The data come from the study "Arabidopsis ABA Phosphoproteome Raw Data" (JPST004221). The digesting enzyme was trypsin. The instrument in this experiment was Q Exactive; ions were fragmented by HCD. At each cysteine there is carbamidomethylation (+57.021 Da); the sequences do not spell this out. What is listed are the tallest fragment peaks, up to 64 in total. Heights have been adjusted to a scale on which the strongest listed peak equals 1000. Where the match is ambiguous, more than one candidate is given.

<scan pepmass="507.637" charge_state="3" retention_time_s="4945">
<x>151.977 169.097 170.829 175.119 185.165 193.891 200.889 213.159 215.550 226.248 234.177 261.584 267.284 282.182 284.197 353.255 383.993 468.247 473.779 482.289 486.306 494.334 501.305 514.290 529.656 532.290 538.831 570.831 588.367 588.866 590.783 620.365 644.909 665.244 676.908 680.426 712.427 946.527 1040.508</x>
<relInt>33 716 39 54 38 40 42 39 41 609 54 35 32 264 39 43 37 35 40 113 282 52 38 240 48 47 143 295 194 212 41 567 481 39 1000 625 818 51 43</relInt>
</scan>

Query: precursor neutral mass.
Computed: 1519.889 Da. Method: (m/z − 1.00728) × 3.

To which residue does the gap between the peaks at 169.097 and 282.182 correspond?
The observed gap, 113.085, agrees with the residue mass of leucine or isoleucine (L/I), 113.084.

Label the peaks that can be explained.
  169.097 b2
  175.119 y1
  185.165 internal-LV-CO
  213.159 internal-LV
  282.182 b3
  284.197 internal-ALV
  482.289 y8-CH4SO(2+)
  486.306 b9-H2O(2+)
  494.334 b5
  514.290 y8(2+)
  532.290 y4
  538.831 y9-CH4SO(2+)
  570.831 y9(2+)
  588.367 y10-CH4SO(2+)
  588.866 y10-CH4SO(2+) 13C
  620.365 y10(2+)
  644.909 y11-CH4SO(2+)
  676.908 y11(2+)
  680.426 y12-CH4SO(2+)
  712.427 y12(2+)

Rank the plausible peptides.
- PALVIPLREPIM(+15.99)R - 99%

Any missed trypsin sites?
Cleavage was missed after R8, for a total of 1.

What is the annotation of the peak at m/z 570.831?
The signal at m/z 570.831 is annotated y9(2+): the last 9 residues (IPLREPIMR), charge 2+.

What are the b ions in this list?
b2, b3 and b5.